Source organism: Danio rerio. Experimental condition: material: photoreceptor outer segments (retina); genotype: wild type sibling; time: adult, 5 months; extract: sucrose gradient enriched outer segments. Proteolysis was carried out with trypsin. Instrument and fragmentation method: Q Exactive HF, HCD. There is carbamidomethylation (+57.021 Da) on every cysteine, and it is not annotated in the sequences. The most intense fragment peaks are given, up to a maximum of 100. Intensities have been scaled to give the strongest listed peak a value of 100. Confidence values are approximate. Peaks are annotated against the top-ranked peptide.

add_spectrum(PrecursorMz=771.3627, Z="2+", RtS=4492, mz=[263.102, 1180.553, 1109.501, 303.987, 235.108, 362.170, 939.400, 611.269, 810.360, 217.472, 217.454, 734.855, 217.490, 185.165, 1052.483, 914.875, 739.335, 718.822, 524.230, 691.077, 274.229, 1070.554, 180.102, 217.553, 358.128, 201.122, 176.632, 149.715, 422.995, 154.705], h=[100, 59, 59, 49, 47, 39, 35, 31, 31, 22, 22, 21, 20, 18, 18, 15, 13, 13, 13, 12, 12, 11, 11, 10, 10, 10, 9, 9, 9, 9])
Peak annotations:
524.230,y_4+
611.269,y_5+
739.335,y_6+
810.360,y_7+
939.400,y_8+
1052.483,y_9+
1109.501,y_10+
1180.553,y_11+
263.102,b_2+
362.170,b_3+
235.108,a_2+
Hits:
1. DFVAGLEAQSFDDK | firm, 99%
PTMs: none
Elemental formula: C68H100N16O25
Calculated mass: 1540.7046 Da
Mass error: +4.1 ppm
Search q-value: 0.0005
Protein match: Microtubule-associated protein (map4l, E7FBI2)
Position in protein: 25-38
Measured neutral mass: 1540.711 Da
Residues whose order the peaks leave open: D1-F2, F11-K14